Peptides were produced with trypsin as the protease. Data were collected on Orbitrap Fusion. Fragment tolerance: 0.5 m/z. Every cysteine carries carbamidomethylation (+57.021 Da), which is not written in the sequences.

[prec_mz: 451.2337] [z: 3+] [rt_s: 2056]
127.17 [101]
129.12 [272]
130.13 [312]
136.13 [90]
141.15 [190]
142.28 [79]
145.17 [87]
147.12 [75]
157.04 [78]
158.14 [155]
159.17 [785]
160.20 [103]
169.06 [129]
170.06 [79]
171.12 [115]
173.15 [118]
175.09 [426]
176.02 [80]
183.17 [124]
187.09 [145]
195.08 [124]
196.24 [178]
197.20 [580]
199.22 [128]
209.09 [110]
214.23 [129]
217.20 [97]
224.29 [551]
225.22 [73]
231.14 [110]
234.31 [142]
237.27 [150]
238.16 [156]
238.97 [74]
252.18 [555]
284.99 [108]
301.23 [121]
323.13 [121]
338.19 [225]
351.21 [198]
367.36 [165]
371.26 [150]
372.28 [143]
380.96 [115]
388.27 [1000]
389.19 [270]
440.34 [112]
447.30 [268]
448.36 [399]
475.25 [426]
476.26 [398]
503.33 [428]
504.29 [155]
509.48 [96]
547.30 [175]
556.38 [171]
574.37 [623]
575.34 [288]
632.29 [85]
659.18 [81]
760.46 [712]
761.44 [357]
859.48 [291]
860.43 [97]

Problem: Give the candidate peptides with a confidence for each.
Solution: QLGGHVWADGGVR [0.99]

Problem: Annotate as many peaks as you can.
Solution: 158.14 (y1-NH3), 159.17 (Imm-W), 175.09 (y1), 214.23 (a2), 252.18 (y5^2), 338.19 (b4-H2O), 371.26 (y4-NH3 or y11^3), 380.96 (y7^2 or b7-H2O^2), 388.27 (y4), 389.19 (y4 isotope), 475.25 (b5-H2O), 503.33 (y5), 504.29 (y5 isotope), 574.37 (y6), 575.34 (y6 isotope), 760.46 (y7), 761.44 (y7 isotope), 859.48 (y8), 860.43 (y8 isotope)

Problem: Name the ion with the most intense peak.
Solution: The m/z 388.27 peak is y4, meaning the last 4 residues (GGVR), charge 1+.

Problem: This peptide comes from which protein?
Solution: GMP reductase (guaB1, A0QYE8), residues 327 to 339.